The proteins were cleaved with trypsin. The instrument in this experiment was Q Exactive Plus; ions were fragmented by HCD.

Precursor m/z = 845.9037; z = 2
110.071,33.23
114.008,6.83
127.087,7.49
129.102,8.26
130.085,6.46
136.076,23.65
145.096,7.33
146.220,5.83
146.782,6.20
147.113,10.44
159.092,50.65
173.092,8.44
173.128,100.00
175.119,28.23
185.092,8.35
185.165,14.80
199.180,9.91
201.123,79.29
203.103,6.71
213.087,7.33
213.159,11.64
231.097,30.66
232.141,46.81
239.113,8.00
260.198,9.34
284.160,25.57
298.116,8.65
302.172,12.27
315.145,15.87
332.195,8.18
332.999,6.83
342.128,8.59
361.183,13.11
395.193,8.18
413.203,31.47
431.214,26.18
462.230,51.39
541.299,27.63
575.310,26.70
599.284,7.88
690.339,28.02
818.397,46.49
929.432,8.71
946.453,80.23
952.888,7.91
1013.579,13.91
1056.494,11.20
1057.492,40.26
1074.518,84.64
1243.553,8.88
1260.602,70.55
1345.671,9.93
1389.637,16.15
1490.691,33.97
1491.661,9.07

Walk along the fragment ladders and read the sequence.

The uncharged mass of the precursor at m/z 845.9037 (2+) is 1689.793 Da.

y ions read from the C-terminal end; the starting point is water plus a proton (19.018):
y1 175.119: +156.101 = R
y2 232.141: +57.022 = G
y3 361.183: +129.042 = E
y4 462.230: +101.047 = T
y5 575.310: +113.080 = L/I
y6 690.339: +115.029 = D
y7 818.397: +128.058 = Q
y8 946.453: +128.056 = Q
y9 1074.518: +128.065 = Q
y10 1260.602: +186.084 = W
y11 1389.637: +129.035 = E
y12 1490.691: +101.054 = T
From the final y ion to the whole peptide (MH+): 200.11 = a mass that would fit L/I + S, or T + V

b ladder (N-terminus first), start = proton (1.007):
b2 201.123: +200.116 = a mass that would fit L/I + S, or T + V
b3 302.172: +101.049 = T
b4 431.214: +129.042 = E

Putting the steps together: [gap 200.116]TEWQQQDLTEGR. This is not a full sequence. Mass does not tell L from I, so L stands for either.

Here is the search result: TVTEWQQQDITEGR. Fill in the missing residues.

Gap 200.116 -> TV (200.116)
The whole peptide comes to 1689.796 Da, against 1689.793 measured.

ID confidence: 99%
Interpreted peaks: [(175.119, "y1"), (232.141, "y2"), (361.183, "y3"), (462.230, "y4"), (575.310, "y5"), (690.339, "y6"), (818.397, "y7"), (946.453, "y8"), (1074.518, "y9"), (1260.602, "y10"), (1389.637, "y11"), (1490.691, "y12"), (201.123, "b2"), (302.172, "b3"), (431.214, "b4"), (929.432, "y8-NH3"), (1057.492, "y9-NH3"), (284.160, "b3-H2O"), (413.203, "b4-H2O"), (599.284, "b5-H2O"), (173.128, "a2"), (203.103, "int(TE-CO)"), (213.087, "int(TE-H2O)"), (231.097, "int(TE)"), (315.145, "int(WQ)"), (159.092, "imm W")]